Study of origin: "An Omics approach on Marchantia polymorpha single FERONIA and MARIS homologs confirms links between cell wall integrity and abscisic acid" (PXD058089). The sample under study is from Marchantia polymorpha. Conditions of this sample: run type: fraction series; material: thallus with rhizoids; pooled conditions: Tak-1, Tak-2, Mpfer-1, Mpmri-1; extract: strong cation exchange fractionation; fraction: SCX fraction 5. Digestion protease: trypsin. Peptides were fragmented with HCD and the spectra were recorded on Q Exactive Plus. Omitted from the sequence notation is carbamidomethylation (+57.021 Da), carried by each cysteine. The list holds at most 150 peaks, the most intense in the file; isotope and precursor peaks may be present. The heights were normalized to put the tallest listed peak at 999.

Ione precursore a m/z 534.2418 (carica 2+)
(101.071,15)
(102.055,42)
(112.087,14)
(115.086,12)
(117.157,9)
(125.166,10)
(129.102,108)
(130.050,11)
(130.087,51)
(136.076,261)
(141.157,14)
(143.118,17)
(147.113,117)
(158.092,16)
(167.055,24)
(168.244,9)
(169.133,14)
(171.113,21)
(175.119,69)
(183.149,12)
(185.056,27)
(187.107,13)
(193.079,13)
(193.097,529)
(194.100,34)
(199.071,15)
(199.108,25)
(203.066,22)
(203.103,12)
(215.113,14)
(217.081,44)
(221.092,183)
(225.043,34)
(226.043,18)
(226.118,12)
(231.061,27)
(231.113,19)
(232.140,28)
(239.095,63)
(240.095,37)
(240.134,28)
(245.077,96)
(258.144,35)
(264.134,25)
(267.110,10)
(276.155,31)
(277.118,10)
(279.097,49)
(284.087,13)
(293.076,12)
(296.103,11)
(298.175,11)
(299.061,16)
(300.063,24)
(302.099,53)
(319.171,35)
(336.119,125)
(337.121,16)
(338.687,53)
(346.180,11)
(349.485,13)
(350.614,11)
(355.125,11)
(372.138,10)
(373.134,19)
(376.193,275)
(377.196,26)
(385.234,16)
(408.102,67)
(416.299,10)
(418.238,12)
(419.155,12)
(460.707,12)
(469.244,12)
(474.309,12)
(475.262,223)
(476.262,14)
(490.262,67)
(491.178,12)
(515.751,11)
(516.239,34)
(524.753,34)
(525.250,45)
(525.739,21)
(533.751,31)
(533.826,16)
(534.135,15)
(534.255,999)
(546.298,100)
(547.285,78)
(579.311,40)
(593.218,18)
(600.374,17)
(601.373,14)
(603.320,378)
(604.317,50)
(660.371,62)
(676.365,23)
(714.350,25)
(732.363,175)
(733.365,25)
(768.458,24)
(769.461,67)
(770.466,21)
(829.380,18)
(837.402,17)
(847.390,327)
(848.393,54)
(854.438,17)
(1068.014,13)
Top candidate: GYDEGAVGSGR
Reliability: secure
Precursor error: +1.0 ppm
Matched intensity: 53%
Bond coverage: 9 of 10
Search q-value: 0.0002
Measured neutral mass: 1066.469 Da
Residues whose order the peaks leave open: G1-Y2
Peak assignments:
* 175.119 = y(1)
* 232.140 = y(2)
* 319.171 = y(3)
* 376.193 = y(4)
* 475.262 = y(5)
* 546.298 = y(6)
* 603.320 = y(7)
* 732.363 = y(8)
* 847.390 = y(9)
* 221.092 = b(2)
* 336.119 = b(3)
* 593.218 = b(6)
* 158.092 = y(1)-NH3
* 215.113 = y(2)-NH3
* 714.350 = y(8)-H2O
* 829.380 = y(9)-H2O
* 193.097 = a(2)
* 143.118 = internal AV-CO
* 171.113 = internal AV
* 217.081 = internal DE-CO
* 245.077 = internal DE
* 279.097 = internal YD
* 284.087 = internal DEG-H2O
* 302.099 = internal DEG
* 373.134 = internal DEGA
* 102.055 = imm E
* 112.087 = imm R-NH3
* 136.076 = imm Y
* 194.100 = a(2) M+1
* 337.121 = b(3) M+1
* 377.196 = y(4) M+1
* 476.262 = y(5) M+1
* 733.365 = y(8) M+1
* 848.393 = y(9) M+1